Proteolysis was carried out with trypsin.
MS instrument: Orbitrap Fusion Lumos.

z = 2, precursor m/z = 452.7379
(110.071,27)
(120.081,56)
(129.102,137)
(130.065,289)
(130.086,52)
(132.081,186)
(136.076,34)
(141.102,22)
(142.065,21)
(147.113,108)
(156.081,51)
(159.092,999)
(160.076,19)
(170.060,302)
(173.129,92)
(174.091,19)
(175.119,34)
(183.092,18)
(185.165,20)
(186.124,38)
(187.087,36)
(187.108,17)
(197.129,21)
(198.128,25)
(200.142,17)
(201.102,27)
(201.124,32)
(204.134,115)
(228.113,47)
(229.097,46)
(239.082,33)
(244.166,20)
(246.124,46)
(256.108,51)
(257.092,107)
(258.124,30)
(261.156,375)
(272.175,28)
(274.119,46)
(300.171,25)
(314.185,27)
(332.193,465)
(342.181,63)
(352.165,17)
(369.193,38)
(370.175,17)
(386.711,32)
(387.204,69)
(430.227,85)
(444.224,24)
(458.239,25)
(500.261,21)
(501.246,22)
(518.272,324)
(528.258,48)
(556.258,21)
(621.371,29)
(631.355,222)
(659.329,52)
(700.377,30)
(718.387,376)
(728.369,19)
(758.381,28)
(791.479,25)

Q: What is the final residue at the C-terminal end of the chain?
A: Lysine, K.

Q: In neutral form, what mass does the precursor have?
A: Applying (m/z − 1.00728) × 2 yields 903.461 Da.

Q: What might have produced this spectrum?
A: WSLWAGGK (prob. 99%)

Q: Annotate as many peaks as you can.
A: 129.102 = y1-H2O; 130.086 = y1-NH3; 147.113 = y1; 159.092 = imm. W; 173.129 = int(SL-CO); 186.124 = y2-H2O; 187.108 = y2-NH3; 201.124 = int(SL); 204.134 = y2; 246.124 = a2; 256.108 = b2-H2O; 258.124 = int(WA); 261.156 = y3; 272.175 = int(LW-CO); 274.119 = b2; 300.171 = int(LW); 314.185 = y4-H2O; 332.193 = y4; 369.193 = b3-H2O; 387.204 = b3; 444.224 = p-NH3++; 458.239 = int(SLWA); 501.246 = y5-NH3; 518.272 = y5; 631.355 = y6; 700.377 = y7-H2O; 718.387 = y7

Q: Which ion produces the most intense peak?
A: The peak at m/z 159.092 is imm. W: the immonium ion of tryptophan.

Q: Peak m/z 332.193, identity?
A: m/z 332.193 = y4; the last 4 residues (AGGK), charge 1+.

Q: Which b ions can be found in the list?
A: b2 and b3.

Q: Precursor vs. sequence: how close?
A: theoretical_mz=452.7374; error=+1.1 ppm.